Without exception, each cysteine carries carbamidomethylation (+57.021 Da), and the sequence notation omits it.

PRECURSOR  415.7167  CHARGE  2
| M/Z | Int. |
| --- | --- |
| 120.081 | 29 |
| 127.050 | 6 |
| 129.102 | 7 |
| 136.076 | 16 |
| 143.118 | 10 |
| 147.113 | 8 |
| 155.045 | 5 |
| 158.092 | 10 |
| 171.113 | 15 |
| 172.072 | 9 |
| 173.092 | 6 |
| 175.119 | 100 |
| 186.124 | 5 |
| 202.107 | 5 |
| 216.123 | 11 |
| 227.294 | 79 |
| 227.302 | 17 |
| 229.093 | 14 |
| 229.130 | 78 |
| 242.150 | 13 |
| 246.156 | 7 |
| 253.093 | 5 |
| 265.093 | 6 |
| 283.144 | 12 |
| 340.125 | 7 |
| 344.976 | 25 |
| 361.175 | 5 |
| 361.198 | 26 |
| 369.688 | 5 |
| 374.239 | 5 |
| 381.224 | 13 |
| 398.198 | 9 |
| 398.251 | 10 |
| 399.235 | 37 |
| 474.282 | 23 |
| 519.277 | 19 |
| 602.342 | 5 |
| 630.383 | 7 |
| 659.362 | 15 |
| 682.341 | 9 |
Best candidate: GNGQIWR
ID confidence: 99%
Chemical formula: C36H55N13O10
Monoisotopic mass: 829.4195 Da
Error: -0.8 ppm
Cleavages seen: 5 of 6
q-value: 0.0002
Organism: Homo sapiens
Neutral mass: 829.419 Da
Residues whose order the peaks leave open: G1-N2
Assigned peaks: 175.119 (y1); 361.198 (y2); 474.282 (y3); 659.362 (y5); 229.093 (b3); 158.092 (y1-NH3); 172.072 (b2); 340.125 (b4-NH3); 155.045 (b2-NH3); 602.342 (y4)

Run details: Species sampled: Homo sapiens. Digestion protease: trypsin. Fragmentation by HCD; spectra measured on Orbitrap Exploris 480.